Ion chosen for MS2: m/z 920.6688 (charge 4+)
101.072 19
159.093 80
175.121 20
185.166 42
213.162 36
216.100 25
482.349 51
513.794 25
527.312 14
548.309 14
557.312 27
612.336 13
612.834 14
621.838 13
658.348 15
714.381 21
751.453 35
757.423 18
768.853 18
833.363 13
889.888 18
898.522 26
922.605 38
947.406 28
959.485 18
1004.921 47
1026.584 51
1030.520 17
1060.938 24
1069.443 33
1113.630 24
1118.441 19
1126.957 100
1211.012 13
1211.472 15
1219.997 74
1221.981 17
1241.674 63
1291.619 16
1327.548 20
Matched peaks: {"immonium Q": 101.07, "immonium W": 159.09, "y1": 175.12, "a2": 185.17, "b2": 213.16, "internal QS": 216.10, "b4": 482.35, "b9^2": 513.79, "y4": 527.31, "b10-18^2": 548.31, "b10^2": 557.31, "b11-18^2": 612.34, "b11-17^2": 612.83, "y5": 658.35, "b12^2": 714.38, "b7": 751.45, "y6": 757.42, "y16^2": 889.89, "b8": 898.52, "y17^2": 947.41, "y8": 959.49, "y18^2": 1004.92, "b9": 1026.58, "y9": 1030.52, "y19-17^2": 1060.94, "y19^2": 1069.44, "y20-17^2": 1118.44, "y20^2": 1126.96, "y21^2": 1220.00, "b11": 1241.67, "y12": 1291.62, "y23^2": 1327.55}
Candidate peptides:
1) VLLRPGDFQSQWDEDDNEDESSSASDVMSHKR (very high, 99%)
PTMs: none; Taxon: Homo sapiens

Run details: Taxon: Homo sapiens. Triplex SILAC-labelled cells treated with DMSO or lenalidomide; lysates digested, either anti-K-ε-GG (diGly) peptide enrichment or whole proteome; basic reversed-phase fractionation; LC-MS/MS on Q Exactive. The sample: extract: whole proteome; method: triplex SILAC (light/medium/heavy), basic reversed-phase fractionation, Q Exactive; silac mix: light lenalidomide 1 uM, medium lenalidomide 10 uM, heavy DMSO; fraction: 03. Protein digestion was performed with trypsin. Fragmented using HCD.